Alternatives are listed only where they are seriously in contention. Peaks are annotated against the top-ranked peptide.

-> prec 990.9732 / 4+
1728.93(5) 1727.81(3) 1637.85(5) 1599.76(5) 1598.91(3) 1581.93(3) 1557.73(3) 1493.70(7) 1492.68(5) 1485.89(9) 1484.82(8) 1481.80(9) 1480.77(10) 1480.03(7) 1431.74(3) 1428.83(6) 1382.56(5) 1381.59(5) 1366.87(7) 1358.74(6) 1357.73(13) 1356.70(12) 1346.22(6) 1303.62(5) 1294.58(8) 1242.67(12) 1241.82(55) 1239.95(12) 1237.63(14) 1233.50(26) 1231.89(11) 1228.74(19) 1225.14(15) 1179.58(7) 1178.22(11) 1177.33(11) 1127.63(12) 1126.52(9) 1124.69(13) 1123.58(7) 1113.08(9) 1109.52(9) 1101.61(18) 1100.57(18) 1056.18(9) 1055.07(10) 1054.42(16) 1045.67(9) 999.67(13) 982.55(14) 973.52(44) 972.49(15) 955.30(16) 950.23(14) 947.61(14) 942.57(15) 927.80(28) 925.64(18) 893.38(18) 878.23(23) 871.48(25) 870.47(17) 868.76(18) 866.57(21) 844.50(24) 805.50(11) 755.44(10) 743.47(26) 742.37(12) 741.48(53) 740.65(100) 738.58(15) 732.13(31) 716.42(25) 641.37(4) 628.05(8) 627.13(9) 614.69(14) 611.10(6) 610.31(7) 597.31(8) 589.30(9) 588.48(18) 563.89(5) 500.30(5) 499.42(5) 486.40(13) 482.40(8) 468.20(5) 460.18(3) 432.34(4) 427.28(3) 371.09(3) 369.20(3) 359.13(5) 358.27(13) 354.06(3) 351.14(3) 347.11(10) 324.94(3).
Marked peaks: 358.27: y3, 486.40: y4, 743.47: y6, 871.48: y7, 999.67: y8, 1127.63: y9, 1480.77: y12, 1054.42: y17^2, 347.11: b3, 460.18: b4, 588.48: b5, 716.42: b6, 844.50: b7, 972.49: b8, 1100.57: b9, 1228.74: b10, 1356.70: b11, 1484.82: b12, 1598.91: b13, 1113.08: b18^2, 1177.33: b19^2, 597.31: y5-H2O, 982.55: y8-NH3, 1237.63: y10-H2O, 432.34: a4, 589.30: b5 iso1, 1357.73: b11 iso1, 1485.89: b12 iso1
Leading candidate: FQALQQQQQQQQNQQQQNQQPQQQQQQQ(deam)QNPK 0.30; FQALQQQQQQQQNQQQQNQQPQQQQQQ(deam)QQNPK 0.15; FQALQQQQQQQQNQQQQNQQPQQQQ(deam)QQQQNPK 0.10; FQALQQQQQQQQNQQQQNQQPQQQQQ(deam)QQQNPK 0.10; none of these 0.35
The doubt is over which residue is modified.

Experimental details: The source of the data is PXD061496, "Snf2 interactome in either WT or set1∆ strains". Sample organism: Saccharomyces cerevisiae. The study asks whether the histone H3K4 methyltransferase complex SET1C/COMPASS interacts with and methylates the SWI/SNF remodeler subunit Snf2 in vivo. GFP-tagged Snf2 was affinity-purified with GFP nanobodies from wild-type and set1 deletion yeast strains (three biological replicates each, plus untagged controls), and co-purifying proteins and modifications were identified by LC-MS/MS. Conditions of this sample: material: Snf2-GFP affinity purification; extract: GFP nanobody pull-down, in-gel trypsin digest. Proteins were cut into peptides with trypsin. Spectra from Orbitrap Fusion. MS2 resolution: low (0.5 m/z tolerance).